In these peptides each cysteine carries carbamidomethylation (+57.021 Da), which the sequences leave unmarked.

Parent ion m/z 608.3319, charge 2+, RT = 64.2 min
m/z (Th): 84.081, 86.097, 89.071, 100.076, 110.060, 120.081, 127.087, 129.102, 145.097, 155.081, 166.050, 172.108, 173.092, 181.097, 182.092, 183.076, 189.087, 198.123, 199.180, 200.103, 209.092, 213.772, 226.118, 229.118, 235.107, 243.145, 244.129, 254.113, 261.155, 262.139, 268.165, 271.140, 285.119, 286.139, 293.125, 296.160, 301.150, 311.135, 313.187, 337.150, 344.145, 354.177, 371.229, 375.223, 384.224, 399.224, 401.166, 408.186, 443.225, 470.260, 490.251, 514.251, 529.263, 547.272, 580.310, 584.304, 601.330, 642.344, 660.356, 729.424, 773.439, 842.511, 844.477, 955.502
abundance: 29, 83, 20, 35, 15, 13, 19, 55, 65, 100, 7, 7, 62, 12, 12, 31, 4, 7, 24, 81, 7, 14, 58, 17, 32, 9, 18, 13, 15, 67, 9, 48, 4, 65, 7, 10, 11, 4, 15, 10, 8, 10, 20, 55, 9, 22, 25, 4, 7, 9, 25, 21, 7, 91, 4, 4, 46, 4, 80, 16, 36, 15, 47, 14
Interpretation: ATAQAILGDLDK
Confidence: confident
Mods: none | Chemical formula: C52H90N14O19 | Calculated mass: 1214.6507 Da | Precursor mass error: -1.2 ppm | Bonds covered: 9 of 11 | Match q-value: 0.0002 | Protein match: Coatomer subunit epsilon (SEC28, P40509) | Species: Saccharomyces cerevisiae | Precursor neutral mass: 1214.649 Da | Peptide ends: one end was not made by the enzyme | Residues whose order the peaks leave open: A1-T2, D11-K12
Assignments: 84.081 [K-NH3 immonium], 86.097 [L/I immonium], 129.102 [y1-H2O], 145.097 [a2], 155.081 [b2-H2O], 172.108 [internal AQ-CO], 173.092 [b2], 200.103 [internal AQ], 226.118 [b3-H2O], 229.118 [internal DL], 244.129 [b3], 262.139 [y2], 271.140 [internal AQA], 286.139 [internal LGD], 301.150 [internal TAQ], 313.187 [internal QAI], 344.145 [internal DLD], 354.177 [b4-H2O], 375.223 [y3], 384.224 [internal AQAI], 399.224 [internal ILGD], 401.166 [internal GDLD], 443.225 [b5], 490.251 [y4], 529.263 [y5-H2O], 547.272 [y5], 642.344 [y6-H2O], 660.356 [y6], 773.439 [y7], 844.477 [y8], 955.502 [y9-NH3]

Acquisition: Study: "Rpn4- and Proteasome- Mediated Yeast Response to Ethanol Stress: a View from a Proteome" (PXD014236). Biological source: Saccharomyces cerevisiae. Digestion: trypsin. Spectra were acquired on Q Exactive HF.